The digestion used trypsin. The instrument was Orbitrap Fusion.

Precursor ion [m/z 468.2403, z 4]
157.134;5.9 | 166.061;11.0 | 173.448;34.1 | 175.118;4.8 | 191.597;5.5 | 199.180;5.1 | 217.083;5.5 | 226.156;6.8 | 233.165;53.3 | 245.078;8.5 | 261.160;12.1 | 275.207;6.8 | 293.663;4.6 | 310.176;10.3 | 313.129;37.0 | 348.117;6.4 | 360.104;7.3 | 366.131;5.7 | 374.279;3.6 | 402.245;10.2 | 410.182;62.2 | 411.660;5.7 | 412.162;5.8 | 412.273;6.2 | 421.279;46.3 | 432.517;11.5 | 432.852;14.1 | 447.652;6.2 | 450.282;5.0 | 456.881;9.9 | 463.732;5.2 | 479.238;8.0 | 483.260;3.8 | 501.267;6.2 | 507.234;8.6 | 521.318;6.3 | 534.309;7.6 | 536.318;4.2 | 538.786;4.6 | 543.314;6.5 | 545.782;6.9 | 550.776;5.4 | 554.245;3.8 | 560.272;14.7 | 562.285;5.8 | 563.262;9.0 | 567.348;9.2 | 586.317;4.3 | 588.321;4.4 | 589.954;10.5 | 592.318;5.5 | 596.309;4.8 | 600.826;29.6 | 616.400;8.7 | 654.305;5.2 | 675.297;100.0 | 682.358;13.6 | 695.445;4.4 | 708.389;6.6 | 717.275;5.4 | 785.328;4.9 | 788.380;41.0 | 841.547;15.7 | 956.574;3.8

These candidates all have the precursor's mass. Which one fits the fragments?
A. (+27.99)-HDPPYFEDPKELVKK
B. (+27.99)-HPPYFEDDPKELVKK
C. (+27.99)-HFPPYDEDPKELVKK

C
Matched ions (b and y): 9 for A, 8 for B and 14 for C.

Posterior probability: 0.85
Peak labels: 410.182 = b3, 421.279 = y7^2, 313.129 = b2, 600.826 = y10^2, 841.547 = y7, 682.358 = y11^2, 166.061 = b1, 567.348 = internal PKELV, 616.400 = y5, 507.234 = b4, 479.238 = a4, 534.309 = y9-H2O^2, 360.104 = internal DED, 275.207 = y2, 543.314 = y9^2, 412.273 = y7-H2O^2, 592.318 = y10-NH3^2, 717.275 = internal PPYDED, 463.732 = p-H2O^4, 785.328 = b6, 695.445 = internal PKELVK, 956.574 = y8, 374.279 = y3